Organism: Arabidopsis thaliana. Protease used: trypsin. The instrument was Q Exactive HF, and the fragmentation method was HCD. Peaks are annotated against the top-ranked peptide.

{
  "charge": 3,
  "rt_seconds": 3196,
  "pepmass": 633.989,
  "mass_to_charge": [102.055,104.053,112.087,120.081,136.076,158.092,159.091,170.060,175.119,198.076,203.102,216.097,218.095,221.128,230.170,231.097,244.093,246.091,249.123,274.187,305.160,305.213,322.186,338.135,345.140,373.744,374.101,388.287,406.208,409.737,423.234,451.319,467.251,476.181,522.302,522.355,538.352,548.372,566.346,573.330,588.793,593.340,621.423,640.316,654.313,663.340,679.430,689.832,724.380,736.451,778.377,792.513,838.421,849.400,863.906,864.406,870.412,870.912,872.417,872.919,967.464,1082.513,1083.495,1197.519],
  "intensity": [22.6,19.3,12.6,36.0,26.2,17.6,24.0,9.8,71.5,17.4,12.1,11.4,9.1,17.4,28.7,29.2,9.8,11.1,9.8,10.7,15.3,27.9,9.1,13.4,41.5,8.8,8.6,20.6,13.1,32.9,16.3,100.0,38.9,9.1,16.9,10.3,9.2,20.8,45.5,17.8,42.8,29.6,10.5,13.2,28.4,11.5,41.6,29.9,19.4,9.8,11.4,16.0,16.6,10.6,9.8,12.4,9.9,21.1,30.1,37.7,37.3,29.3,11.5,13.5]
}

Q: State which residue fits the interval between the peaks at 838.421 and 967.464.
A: The gap equals 129.043 and corresponds to glutamate (E), which has a residue mass of 129.043.

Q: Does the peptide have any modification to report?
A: Yes. Modification(s): a TMTpro tag on the N-terminus.

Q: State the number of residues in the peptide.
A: Its length is 13 residues.

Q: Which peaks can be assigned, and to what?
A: 175.12 = y_1, 322.19 = y_2, 423.23 = y_3, 522.30 = y_4, 593.34 = y_5, 724.38 = y_6, 838.42 = y_7, 967.46 = y_8, 1197.52 = y_10, 409.74 = b_4(2+), 467.25 = b_5(2+), 588.79 = b_7(2+), 654.31 = b_8(2+), 689.83 = b_9(2+), 158.09 = y_1-17, 305.16 = y_2-17, 406.21 = y_3-17, 573.33 = b_2-17, 102.06 = immonium E, 104.05 = immonium M, 112.09 = immonium R-17, 120.08 = immonium F, 305.21 = intact tag

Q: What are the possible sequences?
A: [TMTpro]-REIDDENMAVTFR [confident, 99%]